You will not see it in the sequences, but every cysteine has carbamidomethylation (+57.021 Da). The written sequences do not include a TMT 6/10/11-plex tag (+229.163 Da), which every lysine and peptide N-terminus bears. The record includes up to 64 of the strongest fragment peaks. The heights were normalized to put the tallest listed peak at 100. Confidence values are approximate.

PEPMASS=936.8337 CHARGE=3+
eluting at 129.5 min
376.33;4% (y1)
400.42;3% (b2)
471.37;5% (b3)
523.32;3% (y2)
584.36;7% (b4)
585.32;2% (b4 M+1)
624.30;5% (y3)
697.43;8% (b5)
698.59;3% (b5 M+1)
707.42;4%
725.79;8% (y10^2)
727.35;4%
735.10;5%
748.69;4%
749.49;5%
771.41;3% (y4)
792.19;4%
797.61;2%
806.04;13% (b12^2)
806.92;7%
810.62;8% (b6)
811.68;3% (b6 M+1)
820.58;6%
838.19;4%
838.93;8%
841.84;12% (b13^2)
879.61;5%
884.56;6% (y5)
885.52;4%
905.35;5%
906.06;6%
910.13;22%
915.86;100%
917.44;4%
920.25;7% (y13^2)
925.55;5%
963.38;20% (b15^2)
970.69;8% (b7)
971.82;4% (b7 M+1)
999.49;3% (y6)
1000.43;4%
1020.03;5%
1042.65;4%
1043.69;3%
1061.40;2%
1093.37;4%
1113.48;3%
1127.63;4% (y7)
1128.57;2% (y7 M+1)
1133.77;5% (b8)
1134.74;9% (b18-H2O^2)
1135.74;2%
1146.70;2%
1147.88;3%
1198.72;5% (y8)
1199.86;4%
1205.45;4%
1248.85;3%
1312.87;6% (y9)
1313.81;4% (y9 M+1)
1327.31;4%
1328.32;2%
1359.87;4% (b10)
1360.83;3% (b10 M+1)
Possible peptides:
* AVAILLCYPEHNAQDLM[Oxidation]TFK - 99%
Error: +1.3 ppm
Matched intensity: 41%
Bonds covered: 17 of 19
Source protein: Long-chain primary alcohol dehydrogenase AdhA (PAPYR_3614, A0ABQ8UM26)
Location: 132-151
Neutral mass: 2807.479 Da
Order not shown by the fragments: A1-V2, P9-E10

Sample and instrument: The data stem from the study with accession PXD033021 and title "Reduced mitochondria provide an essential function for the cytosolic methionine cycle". Material from Paratrimastix pyriformis was analysed. Sample conditions: material: cells; tmt channels: differential centrifugation subcellular fractions (LOPIT). The digestion used trypsin. Fragmentation: CID; instrument: Orbitrap Fusion. Fragment masses are of low resolution, good to about 0.5 m/z.